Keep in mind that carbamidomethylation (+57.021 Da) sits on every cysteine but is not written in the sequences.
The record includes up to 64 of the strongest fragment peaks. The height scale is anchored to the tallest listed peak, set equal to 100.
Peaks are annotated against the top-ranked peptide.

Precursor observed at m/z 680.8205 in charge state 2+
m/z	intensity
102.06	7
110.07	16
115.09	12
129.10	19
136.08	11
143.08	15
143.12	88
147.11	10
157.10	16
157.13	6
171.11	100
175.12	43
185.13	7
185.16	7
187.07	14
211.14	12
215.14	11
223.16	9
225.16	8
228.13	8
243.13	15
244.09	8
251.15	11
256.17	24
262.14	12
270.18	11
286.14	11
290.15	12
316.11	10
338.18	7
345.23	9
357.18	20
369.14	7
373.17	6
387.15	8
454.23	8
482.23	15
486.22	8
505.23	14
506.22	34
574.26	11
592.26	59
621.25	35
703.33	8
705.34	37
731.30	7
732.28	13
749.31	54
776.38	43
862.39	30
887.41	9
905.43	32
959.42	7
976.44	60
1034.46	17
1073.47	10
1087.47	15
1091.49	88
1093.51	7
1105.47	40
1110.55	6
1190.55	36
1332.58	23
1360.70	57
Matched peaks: 102.06 E immonium, 115.09 a2, 143.08 b2, 175.12 y1, 256.17 b3, 290.15 y2, 357.18 internal-LEN, 482.23 b5-NH3, 506.22 y4, 621.25 y5, 731.30 y6-H2O, 732.28 y6-NH3, 749.31 y6, 862.39 y7, 976.44 y8, 1087.47 y9-H2O, 1105.47 y9
Peptide candidates:
  AALENLQDSEDR 0.99
Monoisotopic mass: 1359.6266 Da | Matched intensity: 32% | Cleavages seen: 9 of 11 | Protein: Kinesin motor domain-containing protein (SMACR_04212, A0A8S8ZIR7) | Precursor neutral mass: 1359.626 Da | Order not fixed by the main ion series: S9-E10

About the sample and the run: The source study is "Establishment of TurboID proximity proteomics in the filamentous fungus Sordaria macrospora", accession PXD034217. Origin (species): Sordaria macrospora. Digest: trypsin. What were the spectra measured on? Q Exactive HF. Peaks come from MaxQuant's processed lists, in which most multiply charged fragments are given as 1+.